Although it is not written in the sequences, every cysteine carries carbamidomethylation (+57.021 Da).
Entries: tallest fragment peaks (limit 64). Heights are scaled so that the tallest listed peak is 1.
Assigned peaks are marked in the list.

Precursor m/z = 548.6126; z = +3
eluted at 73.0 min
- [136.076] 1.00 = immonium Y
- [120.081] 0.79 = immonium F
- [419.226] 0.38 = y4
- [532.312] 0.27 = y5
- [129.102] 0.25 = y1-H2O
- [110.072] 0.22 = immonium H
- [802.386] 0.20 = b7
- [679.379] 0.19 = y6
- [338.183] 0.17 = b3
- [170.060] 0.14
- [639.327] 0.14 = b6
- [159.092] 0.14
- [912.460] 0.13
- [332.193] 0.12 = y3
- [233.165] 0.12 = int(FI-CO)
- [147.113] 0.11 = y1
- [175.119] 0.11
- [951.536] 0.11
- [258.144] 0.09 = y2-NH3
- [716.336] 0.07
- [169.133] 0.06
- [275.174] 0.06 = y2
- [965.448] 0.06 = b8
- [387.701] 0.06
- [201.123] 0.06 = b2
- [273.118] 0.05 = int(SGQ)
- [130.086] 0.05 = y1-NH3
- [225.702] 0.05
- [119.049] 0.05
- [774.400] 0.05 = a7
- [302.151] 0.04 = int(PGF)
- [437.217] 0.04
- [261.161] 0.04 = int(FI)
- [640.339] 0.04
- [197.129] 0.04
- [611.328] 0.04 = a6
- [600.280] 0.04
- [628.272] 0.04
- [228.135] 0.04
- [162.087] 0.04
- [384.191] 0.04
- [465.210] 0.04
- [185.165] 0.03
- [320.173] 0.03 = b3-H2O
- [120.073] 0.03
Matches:
* ISHPGFYYFISGQK (confidence 0.99)
Mods: none; Precursor mass error: +1.0 ppm; Matched intensity: 77%; Bond coverage: 10 of 13; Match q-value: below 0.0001; Organism: Solanum lycopersicum; Observed mass: 1642.816 Da; Order not shown by the fragments: I1-S2, P4-F6

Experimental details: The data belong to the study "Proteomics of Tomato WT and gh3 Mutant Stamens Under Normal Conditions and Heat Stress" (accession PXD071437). Sample organism: Solanum lycopersicum. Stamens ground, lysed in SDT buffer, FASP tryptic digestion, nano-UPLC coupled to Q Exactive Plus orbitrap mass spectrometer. Experimental condition: strain: Micro-Tom; material: stamens from 10 mm floral buds. Protease: trypsin.